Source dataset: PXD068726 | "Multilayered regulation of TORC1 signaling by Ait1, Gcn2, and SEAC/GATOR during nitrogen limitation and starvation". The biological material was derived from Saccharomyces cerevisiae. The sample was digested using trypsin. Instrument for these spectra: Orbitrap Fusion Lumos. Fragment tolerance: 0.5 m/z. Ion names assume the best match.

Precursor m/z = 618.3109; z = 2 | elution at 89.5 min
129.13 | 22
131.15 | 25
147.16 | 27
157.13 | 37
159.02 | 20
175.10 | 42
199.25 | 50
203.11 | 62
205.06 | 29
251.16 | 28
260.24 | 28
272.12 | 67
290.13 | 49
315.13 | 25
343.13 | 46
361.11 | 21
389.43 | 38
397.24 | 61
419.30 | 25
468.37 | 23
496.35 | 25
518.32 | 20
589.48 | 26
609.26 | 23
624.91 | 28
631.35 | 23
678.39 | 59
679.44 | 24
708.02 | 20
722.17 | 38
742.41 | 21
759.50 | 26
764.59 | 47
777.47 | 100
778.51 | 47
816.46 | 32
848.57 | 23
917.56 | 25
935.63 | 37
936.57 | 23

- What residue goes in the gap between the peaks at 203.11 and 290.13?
  Taking the difference yields 87.02, in agreement with serine (S), residue mass 87.03.

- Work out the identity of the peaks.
  y1 147.16; y2 260.24; y3 397.24; y4 496.35; b2 203.11; b3 290.13; b4 361.11; y1-H2O 129.13; y6-H3PO4 678.39; y6-NH3 759.50; y7-H3PO4 777.47; y8-H3PO4 848.57; y9-H3PO4 935.63; y9-H3PO4 2+ 468.37; b3-H2O 272.12; b4-H2O 343.13; a2 175.10; y6-H3PO4 isotope 679.44; y7-H3PO4 isotope 778.51; y9-H3PO4 isotope 936.57

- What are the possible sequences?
  SDSAVS[+79.9663]IVHLK [firm]

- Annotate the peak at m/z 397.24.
  Ion: y3. m/z: 397.24. Corresponds to the last 3 residues (HLK), charge 1+.

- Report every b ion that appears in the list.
  b2, b3 and b4.

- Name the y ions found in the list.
  y1, y2, y3 and y4.